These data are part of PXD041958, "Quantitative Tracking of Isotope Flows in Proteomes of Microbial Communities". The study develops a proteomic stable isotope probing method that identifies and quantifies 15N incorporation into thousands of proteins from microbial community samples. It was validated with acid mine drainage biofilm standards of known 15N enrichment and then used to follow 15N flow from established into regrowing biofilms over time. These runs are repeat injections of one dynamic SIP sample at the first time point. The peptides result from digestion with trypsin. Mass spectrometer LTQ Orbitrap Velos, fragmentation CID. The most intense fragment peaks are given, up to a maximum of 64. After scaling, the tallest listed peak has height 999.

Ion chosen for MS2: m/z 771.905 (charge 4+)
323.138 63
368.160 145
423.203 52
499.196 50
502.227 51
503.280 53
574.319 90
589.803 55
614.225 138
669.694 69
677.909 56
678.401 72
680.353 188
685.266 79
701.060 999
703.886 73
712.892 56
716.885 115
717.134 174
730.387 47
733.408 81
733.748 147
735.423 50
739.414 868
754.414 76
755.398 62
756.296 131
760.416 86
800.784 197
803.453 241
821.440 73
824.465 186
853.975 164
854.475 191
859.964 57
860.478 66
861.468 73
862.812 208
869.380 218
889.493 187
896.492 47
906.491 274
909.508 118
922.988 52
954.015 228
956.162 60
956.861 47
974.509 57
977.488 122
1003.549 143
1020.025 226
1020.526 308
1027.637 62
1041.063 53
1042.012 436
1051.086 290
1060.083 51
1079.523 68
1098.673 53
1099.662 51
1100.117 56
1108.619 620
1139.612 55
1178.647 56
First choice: YGFMN(deam)AALPIVEATGTLRPLVDHEDLLK
Posterior probability: 98%
Other candidates: -
Share of listed intensity explained: 55%
Bonds covered: 16 of 27
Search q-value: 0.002
Observed mass: 3083.591 Da
Order not shown by the fragments: G15-R18, P19-D22, H23-K28
What each peak is: 368.160 -> b3; 499.196 -> b4; 614.225 -> b5; 685.266 -> b6; 716.885 -> y26++++; 717.134 -> y26++++ isotope; 739.414 -> y20+++; 754.414 -> y6; 756.296 -> b7; 800.784 -> y22+++; 803.453 -> y14++; 824.465 -> y23+++; 853.975 -> y15++; 854.475 -> y15++ isotope; 862.812 -> y24+++; 869.380 -> b8; 889.493 -> y16++; 906.491 -> y25+++; 954.015 -> y17++; 974.509 -> y27+++; 1003.549 -> y18++; 1051.086 -> y19-H2O++; 1060.083 -> y19++; 1079.523 -> b10; 1100.117 -> y20-NH3++; 1108.619 -> y20++; 1178.647 -> y10